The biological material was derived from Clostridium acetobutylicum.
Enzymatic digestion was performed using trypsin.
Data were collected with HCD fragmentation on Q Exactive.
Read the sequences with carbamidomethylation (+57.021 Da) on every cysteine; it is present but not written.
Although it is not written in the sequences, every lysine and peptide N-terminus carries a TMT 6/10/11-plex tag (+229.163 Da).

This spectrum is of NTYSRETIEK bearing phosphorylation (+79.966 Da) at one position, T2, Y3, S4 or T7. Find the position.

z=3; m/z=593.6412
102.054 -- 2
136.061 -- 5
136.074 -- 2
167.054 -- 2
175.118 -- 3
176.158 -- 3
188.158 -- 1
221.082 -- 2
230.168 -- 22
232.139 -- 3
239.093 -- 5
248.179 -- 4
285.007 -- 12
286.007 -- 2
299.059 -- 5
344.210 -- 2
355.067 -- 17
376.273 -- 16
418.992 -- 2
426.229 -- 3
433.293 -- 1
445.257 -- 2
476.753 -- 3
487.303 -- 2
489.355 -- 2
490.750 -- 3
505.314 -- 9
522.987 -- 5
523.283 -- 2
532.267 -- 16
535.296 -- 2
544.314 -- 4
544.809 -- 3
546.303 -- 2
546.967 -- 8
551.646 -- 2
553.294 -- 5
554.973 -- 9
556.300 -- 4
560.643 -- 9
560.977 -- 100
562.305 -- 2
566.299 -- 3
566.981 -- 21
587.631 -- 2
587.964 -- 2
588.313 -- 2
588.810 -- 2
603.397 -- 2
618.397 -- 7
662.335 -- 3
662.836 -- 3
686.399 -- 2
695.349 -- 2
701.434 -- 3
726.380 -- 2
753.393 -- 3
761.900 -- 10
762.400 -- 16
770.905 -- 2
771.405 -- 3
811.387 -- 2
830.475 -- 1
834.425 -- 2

With the modification at T7, the peptide reads NTYSRET[Phospho]IEK. b5^2 at 426.229, b6^2 at 490.750 and b4 at 695.349 can be matched with the modification on T7, but not with it on S4. Judged by b5^2 at 426.229, b6^2 at 490.750 and b4 at 695.349, the fit is to T7 and not to Y3. The ion evidence from b5^2 at 426.229, b2 at 445.257 and b6^2 at 490.750 matches a modified T7 and not a modification on T2.

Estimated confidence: 0.99
Explained peaks: immonium E at 102.054, immonium Y at 136.074, tag ion at 230.168, b1 at 344.210, y1 at 376.273, b5^2 at 426.229, b2 at 445.257, y2-H2O at 487.303, b6^2 at 490.750, y2 at 505.314, b7-H3PO4^2 at 532.267, precursor-H3PO4^3 at 560.977, precursor-H2O^3 at 587.631, precursor-NH3^3 at 587.964, b8-H3PO4^2 at 588.810, y3 at 618.397, b4 at 695.349, y4-H3PO4 at 701.434, y5-H3PO4 at 830.475, b5-NH3 at 834.425